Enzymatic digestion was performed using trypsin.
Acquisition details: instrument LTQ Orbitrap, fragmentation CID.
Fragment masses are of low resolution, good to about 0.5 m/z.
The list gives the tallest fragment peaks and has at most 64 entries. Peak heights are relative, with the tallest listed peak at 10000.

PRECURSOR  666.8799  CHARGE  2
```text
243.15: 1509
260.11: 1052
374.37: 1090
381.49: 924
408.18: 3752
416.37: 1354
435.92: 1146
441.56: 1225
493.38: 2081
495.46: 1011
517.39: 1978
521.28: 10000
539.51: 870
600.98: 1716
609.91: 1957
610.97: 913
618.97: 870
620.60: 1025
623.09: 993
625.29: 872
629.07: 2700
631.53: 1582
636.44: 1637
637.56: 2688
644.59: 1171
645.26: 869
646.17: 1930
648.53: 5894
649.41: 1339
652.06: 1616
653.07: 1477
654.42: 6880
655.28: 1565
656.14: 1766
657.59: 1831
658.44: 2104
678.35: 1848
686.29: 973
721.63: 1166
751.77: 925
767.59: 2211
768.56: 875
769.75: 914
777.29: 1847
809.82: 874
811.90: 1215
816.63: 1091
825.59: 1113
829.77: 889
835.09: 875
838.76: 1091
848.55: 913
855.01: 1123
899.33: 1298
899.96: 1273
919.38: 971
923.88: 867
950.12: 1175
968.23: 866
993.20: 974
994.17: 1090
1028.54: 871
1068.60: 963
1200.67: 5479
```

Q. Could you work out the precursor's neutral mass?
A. With 1.00728 as the proton mass, (m/z − 1.00728) × 2 = 1331.745 Da.

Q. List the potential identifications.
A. ILIIGGSIANFTN 98%

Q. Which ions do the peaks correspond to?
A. b7 = 654.42, b8 = 767.59, b12 = 1200.67, b7-H2O = 636.44, b7 13C = 655.28, b8 13C = 768.56